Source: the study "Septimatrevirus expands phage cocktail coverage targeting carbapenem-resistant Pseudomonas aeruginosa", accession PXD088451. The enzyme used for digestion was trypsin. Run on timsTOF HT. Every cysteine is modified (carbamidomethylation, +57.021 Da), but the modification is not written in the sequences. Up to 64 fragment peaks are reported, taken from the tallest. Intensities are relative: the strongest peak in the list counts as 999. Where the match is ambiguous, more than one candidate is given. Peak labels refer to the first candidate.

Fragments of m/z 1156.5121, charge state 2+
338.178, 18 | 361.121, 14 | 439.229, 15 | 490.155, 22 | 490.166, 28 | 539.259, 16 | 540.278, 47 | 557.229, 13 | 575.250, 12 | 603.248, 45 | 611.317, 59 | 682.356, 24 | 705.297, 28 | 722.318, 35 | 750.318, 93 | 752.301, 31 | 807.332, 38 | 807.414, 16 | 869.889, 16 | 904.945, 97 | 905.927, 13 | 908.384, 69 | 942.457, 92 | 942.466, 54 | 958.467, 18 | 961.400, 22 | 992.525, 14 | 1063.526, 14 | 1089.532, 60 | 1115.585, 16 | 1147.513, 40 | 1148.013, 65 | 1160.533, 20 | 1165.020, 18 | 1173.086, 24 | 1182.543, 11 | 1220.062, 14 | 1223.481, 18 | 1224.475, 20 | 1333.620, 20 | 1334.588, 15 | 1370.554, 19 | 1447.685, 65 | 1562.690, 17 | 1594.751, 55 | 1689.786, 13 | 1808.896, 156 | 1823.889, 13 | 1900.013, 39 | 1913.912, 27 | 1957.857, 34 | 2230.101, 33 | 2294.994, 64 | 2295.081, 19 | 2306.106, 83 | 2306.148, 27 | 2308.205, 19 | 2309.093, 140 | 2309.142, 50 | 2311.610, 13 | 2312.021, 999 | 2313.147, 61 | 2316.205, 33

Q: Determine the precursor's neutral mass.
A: Take the m/z, subtract 1.00728, multiply what remains by 2, and you get 2311.010 Da.

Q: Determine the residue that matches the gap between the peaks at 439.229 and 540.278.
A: It works out to 101.049, which fits threonine (T) (residue mass 101.048).

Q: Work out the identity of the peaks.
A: 338.178 y2 | 439.229 y3 | 540.278 y4 | 611.317 y5 | 682.356 y6 | 942.466 y8 | 1089.532 y9 | 1333.620 y11 | 1562.690 y14 | 361.121 b3 | 490.155 b4 | 603.248 b5 | 750.318 b6 | 807.332 b7 | 908.384 b8 | 1223.481 b11 | 1370.554 b12 | 961.400 b9-H2O | 575.250 a5 | 722.318 a6 | 1147.513 p-H2O++ | 1148.013 p-NH3++ | 2312.021 p | 1224.475 b11 13C

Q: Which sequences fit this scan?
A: NDMELFGTADEFPYAATTYR, probability 99%

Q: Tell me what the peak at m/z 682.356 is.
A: The signal at m/z 682.356 is annotated y6: the last 6 residues (AATTYR), charge 1+.

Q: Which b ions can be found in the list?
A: b3, b4, b5, b6, b7, b8, b11 and b12.

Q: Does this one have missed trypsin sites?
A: No missed cleavages.